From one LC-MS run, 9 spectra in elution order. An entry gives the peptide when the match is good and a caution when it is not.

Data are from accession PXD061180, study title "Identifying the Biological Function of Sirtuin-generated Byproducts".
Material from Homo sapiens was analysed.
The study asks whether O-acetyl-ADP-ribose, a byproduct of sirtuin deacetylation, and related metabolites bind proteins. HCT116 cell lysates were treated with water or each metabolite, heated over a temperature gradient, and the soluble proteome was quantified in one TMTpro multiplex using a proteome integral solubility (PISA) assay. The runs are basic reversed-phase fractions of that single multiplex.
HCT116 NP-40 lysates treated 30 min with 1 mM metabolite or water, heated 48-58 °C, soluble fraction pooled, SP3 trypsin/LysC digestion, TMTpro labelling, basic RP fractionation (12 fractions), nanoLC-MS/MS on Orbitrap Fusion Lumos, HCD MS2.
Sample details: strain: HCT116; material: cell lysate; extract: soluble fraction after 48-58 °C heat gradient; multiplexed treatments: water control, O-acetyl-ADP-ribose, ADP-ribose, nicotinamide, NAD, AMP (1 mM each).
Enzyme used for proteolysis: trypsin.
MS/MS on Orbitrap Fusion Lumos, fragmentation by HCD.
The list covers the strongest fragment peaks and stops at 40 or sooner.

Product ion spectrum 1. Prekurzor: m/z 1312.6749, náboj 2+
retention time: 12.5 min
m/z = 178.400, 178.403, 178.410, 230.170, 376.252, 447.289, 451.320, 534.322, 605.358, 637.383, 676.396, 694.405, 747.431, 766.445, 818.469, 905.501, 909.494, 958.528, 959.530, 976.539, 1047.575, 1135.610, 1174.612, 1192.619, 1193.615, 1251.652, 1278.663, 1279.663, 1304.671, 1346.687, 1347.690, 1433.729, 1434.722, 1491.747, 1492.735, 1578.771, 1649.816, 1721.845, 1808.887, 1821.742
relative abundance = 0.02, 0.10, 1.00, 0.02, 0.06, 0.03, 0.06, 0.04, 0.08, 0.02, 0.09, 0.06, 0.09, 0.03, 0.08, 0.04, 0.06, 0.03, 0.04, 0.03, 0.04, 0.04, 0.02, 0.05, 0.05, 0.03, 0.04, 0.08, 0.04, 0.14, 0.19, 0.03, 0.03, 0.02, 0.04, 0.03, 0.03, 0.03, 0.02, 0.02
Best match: (tmtpro)-AASAAAASAASGSPGPGEGSAGGEK(tmtpro), secure
Molecular formula: C96[13C]14H180N28[15N]4O41
Calculated monoisotopic mass: 2623.3335 Da
Mass error: +0.7 ppm
Measured neutral mass: 2623.335 Da
Specificity: one end was not made by the enzyme
Order taken from the database: S11-G12, P14-G15, P16-E18, G19-A21, G23-E24
Peak annotations: 376.252 b1+, 447.289 b2+, 451.320 y1+, 534.322 b3+, 605.358 b4+, 637.383 y3+, 676.396 b5+, 694.405 y4+, 747.431 b6+, 818.469 b7+, 905.501 b8+, 909.494 y7+, 958.528 b9-H2O+, 959.530 b9-H2O+ M+1, 976.539 b9+, 1047.575 b10+, 1174.612 y10-H2O+, 1192.619 y10+, 1193.615 y10+ M+1, 1278.663 b13+, 1346.687 y12+, 1347.690 y12+ M+1, 1433.729 y13+, 1434.722 y13+ M+1

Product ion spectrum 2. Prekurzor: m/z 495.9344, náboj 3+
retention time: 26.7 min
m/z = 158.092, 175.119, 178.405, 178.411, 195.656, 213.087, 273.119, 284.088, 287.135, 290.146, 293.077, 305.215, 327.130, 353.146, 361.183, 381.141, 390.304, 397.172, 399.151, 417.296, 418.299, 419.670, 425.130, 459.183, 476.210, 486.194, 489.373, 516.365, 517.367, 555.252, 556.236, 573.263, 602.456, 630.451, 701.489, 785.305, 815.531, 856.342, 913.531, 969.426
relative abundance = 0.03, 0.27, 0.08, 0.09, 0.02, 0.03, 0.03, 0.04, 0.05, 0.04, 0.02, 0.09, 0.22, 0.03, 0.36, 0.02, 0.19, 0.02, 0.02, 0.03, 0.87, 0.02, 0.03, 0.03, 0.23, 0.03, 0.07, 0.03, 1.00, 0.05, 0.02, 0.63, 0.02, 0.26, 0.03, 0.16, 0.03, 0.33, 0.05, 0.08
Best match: (tmtpro)-IVLAN(-nh3)DPDADR, uncertain
Measured neutral mass: 1484.781 Da
Peak annotations: 158.092 y1-NH3+, 175.119 y1+, 213.087 DP internal, 273.119 y2-NH3+, 284.088 AN(-nh3)D internal, 287.135 y5++, 290.146 y2+, 305.215 cleaved tag, 361.183 y3+, 381.141 AN(-nh3)DP internal, 390.304 a1+, 397.172 LAN(-nh3)D internal, 399.151 DPDA internal, 418.299 b1+, 419.670 y8-H2O++, 425.130 N(-nh3)DPD internal, 459.183 y4-NH3+, 476.210 y4+, 489.373 a2+, 517.367 b2+, 555.252 y5-H2O+, 556.236 y5-NH3+, 573.263 y5+, 602.456 a3+, 630.451 b3+, 701.489 b4+, 785.305 y7+, 856.342 y8+, 913.531 b6+, 969.426 y9+

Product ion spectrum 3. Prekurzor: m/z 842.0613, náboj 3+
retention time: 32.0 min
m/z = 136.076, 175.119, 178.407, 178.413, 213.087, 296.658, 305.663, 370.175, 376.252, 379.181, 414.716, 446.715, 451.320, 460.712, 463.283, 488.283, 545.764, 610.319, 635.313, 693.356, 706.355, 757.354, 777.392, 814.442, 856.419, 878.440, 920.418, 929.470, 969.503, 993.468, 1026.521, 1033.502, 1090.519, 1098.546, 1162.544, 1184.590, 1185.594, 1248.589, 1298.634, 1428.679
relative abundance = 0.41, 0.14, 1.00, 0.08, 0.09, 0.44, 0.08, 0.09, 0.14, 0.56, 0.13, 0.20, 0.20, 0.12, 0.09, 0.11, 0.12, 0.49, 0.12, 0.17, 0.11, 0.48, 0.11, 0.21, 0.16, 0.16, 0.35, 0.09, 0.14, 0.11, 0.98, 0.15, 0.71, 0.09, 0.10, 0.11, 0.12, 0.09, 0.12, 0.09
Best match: (tmtpro)-ASMM(diox)YLENGTPDTAAM(ox)ALER, uncertain or (tmtpro)-ASM(diox)MYLENGTPDTAAM(ox)ALER, outside chance
Same sequence; the site is what is uncertain.
Measured neutral mass: 2523.162 Da
Peak annotations (first sequence): 136.076 immonium Y, 175.119 y1+, 376.252 b1+, 463.283 b2+, 488.283 y4+, 545.764 y10++, 635.313 y5+, 706.355 y6+, 757.354 b4+, 777.392 y7+, 814.442 y8-CH4SO+, 878.440 y8+, 920.418 b5+, 929.470 y9-CH4SO+, 993.468 y9+, 1026.521 y10-CH4SO+, 1033.502 b6+, 1090.519 y10+, 1162.544 b7+, 1184.590 y12-CH4SO+, 1185.594 y12-CH4SO+ M+1, 1248.589 y12+, 1298.634 y13-CH4SO+

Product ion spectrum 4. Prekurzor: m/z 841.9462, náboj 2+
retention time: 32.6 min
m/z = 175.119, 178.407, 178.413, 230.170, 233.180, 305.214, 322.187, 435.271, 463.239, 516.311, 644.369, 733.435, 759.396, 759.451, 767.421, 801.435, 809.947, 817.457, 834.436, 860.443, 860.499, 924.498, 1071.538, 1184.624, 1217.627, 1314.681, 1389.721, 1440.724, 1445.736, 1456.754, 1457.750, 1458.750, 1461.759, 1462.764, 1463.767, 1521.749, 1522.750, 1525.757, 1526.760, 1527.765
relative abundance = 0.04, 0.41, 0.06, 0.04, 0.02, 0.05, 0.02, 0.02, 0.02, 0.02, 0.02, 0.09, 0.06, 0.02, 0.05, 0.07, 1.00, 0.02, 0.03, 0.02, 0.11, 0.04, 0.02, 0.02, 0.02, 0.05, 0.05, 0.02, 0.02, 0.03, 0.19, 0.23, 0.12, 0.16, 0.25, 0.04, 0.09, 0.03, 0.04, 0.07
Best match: (tmtpro)-PNQDTM(ox)QILFR, probable
Molecular formula: C67[13C]7H120N18[15N]2O22S
Calculated monoisotopic mass: 1681.8782 Da
Mass error: -0.2 ppm
Measured neutral mass: 1681.878 Da
Order taken from the database: P1-N2, M6-I8
Peak annotations: 175.119 y1+, 305.214 cleaved tag, 322.187 y2+, 435.271 y3+, 516.311 b2+, 644.369 b3+, 759.396 b4+, 759.451 y6-CH4SO+, 809.947 precursor-CH4SO++, 860.443 b5+, 860.499 y7-CH4SO+, 924.498 y7+, 1071.538 b7-CH4SO+, 1184.624 b8-CH4SO+, 1217.627 y10-CH4SO+

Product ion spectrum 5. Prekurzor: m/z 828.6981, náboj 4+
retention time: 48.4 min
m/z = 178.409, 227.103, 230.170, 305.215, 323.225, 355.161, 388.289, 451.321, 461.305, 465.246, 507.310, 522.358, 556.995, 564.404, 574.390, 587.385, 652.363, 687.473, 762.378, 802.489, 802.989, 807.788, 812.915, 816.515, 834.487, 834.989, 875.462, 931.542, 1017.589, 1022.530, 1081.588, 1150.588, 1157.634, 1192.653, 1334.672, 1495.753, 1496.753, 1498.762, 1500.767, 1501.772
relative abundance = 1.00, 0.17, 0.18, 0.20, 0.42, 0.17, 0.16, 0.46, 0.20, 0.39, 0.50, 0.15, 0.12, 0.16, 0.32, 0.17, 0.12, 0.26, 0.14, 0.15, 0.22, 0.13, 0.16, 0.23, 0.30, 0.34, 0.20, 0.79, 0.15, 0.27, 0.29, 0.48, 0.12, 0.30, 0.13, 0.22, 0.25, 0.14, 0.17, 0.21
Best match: (tmtpro)-GVLLEDPEQGGEDPGK(tmtpro)PSDAM(ox)LK(tmtpro) selected as M+1, probable
Molecular formula: C125[13C]21H239N29[15N]6O48S
Calculated monoisotopic mass: 3309.7584 Da
Measured neutral mass: 3310.763 Da (M+1 peak)
Order taken from the database: G1-V2, P7-E8, Q9-D13, P14-K16, P17-M21
Peak annotations: 305.215 cleaved tag, 355.161 PEQ internal, 451.321 y1+, 461.305 b2+, 564.404 y2+, 574.390 b3+, 587.385 PGK(tmtpro) internal, 687.473 b4+, 802.489 y10-CH4SO++, 802.989 y10-CH4SO++ M+1, 816.515 b5+, 834.487 y10++, 834.989 y10++ M+1, 931.542 b6+, 1017.589 y7-CH4SO+, 1081.588 y7+, 1157.634 b8+

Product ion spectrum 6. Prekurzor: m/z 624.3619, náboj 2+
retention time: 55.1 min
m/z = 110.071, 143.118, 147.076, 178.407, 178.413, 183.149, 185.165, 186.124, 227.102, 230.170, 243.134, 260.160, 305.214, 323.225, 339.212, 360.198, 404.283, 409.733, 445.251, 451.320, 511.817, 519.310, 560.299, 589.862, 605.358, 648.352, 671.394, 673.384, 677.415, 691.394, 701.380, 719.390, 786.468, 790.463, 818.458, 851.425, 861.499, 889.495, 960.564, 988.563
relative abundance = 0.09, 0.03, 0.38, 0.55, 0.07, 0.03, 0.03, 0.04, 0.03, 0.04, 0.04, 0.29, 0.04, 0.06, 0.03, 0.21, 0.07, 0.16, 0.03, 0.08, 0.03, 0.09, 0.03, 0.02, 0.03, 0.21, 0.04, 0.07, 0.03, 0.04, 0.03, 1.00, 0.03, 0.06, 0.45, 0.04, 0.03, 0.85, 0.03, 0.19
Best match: (tmtpro)-VDEAVAVLQ, secure
Molecular formula: C49[13C]7H95N11[15N]2O18
Calculated monoisotopic mass: 1246.7094 Da
Mass error: -0.1 ppm
Measured neutral mass: 1246.709 Da
Specificity: one end was not made by the enzyme
Order taken from the database: none
Peak annotations: 147.076 y1+, 243.134 y2-NH3+, 260.160 y2+, 305.214 cleaved tag, 404.283 b1+, 519.310 b2+, 648.352 b3+, 691.394 a4+, 701.380 b4-H2O+, 719.390 b4+, 790.463 a5+, 818.458 b5+, 861.499 a6+, 889.495 b6+, 960.564 a7+, 988.563 b7+

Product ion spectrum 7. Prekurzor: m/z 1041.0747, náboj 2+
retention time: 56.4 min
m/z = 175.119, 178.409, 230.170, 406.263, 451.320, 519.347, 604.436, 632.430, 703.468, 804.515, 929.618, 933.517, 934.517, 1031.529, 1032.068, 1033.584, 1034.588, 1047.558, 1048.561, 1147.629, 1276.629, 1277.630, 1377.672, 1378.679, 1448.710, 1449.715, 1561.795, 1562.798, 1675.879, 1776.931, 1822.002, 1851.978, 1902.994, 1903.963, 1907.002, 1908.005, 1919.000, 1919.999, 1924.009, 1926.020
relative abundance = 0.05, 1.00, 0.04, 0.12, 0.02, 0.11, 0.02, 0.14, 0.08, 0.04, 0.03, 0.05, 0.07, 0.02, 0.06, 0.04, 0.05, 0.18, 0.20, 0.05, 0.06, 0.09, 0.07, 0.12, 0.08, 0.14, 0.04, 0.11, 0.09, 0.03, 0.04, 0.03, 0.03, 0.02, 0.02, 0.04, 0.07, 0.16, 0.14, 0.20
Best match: (tmtpro)-TLLATGGDNPNSLAIYR selected as M+1, secure
Molecular formula: C85[13C]7H151N23[15N]2O29
Calculated monoisotopic mass: 2079.1285 Da
Measured neutral mass: 2080.135 Da (M+1 peak)
Order taken from the database: G6-D8, P10-Y16
Peak annotations: 175.119 y1+, 406.263 b1+, 519.347 b2+, 604.436 a3+, 632.430 b3+, 703.468 b4+, 804.515 b5+, 933.517 y8+, 934.517 y8+ M+1, 1032.068 precursor-NH3++, 1033.584 b8+, 1034.588 b8+ M+1, 1047.558 y9+, 1048.561 y9+ M+1, 1147.629 b9+, 1276.629 y12+, 1277.630 y12+ M+1, 1377.672 y13+, 1378.679 y13+ M+1, 1448.710 y14+, 1449.715 y14+ M+1, 1561.795 y15+, 1562.798 y15+ M+1

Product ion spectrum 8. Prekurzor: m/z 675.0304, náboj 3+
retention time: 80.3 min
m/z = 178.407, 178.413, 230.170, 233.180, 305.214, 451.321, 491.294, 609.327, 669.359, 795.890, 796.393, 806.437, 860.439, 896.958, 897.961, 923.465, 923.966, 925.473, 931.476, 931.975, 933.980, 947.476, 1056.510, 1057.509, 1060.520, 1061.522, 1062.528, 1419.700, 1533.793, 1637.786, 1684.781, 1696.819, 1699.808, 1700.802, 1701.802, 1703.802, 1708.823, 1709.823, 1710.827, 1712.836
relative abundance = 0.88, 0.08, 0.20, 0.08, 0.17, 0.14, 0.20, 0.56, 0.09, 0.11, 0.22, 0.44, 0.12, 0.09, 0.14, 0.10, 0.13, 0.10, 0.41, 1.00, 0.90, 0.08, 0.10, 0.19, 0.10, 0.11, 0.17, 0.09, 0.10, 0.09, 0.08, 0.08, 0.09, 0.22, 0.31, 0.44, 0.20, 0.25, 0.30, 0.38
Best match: no peptide assigned
Measured neutral mass: 2022.069 Da

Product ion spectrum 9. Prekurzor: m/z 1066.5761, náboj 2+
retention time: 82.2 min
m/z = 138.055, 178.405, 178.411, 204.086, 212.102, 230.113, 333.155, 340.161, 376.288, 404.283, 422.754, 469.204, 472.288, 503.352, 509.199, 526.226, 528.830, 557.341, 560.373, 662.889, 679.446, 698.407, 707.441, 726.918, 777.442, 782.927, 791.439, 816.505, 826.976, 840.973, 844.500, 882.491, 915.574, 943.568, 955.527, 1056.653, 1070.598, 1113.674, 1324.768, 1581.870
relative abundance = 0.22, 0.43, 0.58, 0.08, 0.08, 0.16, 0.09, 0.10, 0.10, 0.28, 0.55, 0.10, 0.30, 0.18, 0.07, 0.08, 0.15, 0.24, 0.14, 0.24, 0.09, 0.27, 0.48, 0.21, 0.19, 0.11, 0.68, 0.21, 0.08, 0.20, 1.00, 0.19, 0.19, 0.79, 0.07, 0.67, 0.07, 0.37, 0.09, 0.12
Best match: (tmtpro)-VVGFHVLGPNAGEVTQGF, secure
Molecular formula: C92[13C]7H151N23[15N]2O27
Calculated monoisotopic mass: 2131.1387 Da
Mass error: -0.5 ppm
Measured neutral mass: 2131.138 Da
Specificity: one end was not made by the enzyme
Order taken from the database: P9-N10, T15-Q16, G17-F18
Peak annotations: 212.102 PN internal, 230.113 TQ internal, 333.155 y3-H2O+, 340.161 GPNA internal, 376.288 a1+, 404.283 b1+, 469.204 PNAGE internal, 503.352 b2+, 560.373 b3+, 662.889 b10++, 679.446 a4+, 698.407 b11++, 707.441 b4+, 726.918 b12++, 782.927 b13-NH3++, 791.439 b13++, 816.505 a5+, 840.973 b14++, 844.500 b5+, 882.491 b15-H2O++, 915.574 a6+, 943.568 b6+, 955.527 b16++, 1056.653 b7+, 1113.674 b8+, 1324.768 b10+, 1581.870 b13+